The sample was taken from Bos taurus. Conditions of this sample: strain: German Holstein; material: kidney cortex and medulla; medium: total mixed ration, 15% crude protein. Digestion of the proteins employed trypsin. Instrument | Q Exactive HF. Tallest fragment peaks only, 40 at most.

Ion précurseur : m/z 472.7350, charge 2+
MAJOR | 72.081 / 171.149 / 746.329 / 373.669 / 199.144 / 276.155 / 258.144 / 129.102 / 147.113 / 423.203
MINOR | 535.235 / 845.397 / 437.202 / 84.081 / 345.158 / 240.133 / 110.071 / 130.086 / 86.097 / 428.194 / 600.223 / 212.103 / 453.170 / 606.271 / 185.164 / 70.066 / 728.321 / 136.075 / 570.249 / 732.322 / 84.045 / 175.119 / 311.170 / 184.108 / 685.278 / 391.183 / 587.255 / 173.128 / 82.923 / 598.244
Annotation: {"y1": 147.113, "y2": 276.155, "y3": 391.183, "y5": 535.235, "y6": 606.271, "y7²⁺": 345.158, "y8": 746.329, "y8²⁺": 373.669, "y9": 845.397, "y9²⁺": 423.203, "b2": 199.144, "y1-H2O": 129.102, "y1-NH3": 130.086, "y2-H2O": 258.144, "y8-H2O": 728.321, "a2": 171.149, "int(GT[Dehydrated]A)": 212.103, "int(VGT[Dehydrated])": 240.133, "int(VGT[Dehydrated]A)": 311.170, "V immonium": 72.081, "E-H2O immonium": 84.045, "K-NH3 immonium": 84.081}
Likeliest peptide: VVGT[Dehydrated]AGSDEK
Reliability: 0.90
Theoretical neutral mass: 943.4611 Da
Error: -6.0 ppm
Intensity explained: 88%
Bond coverage: 8 of 9
Source protein: Prostaglandin reductase 1 (PTGR1, Q3SZJ4)
Position in protein: 169-178
Taxon: Bos taurus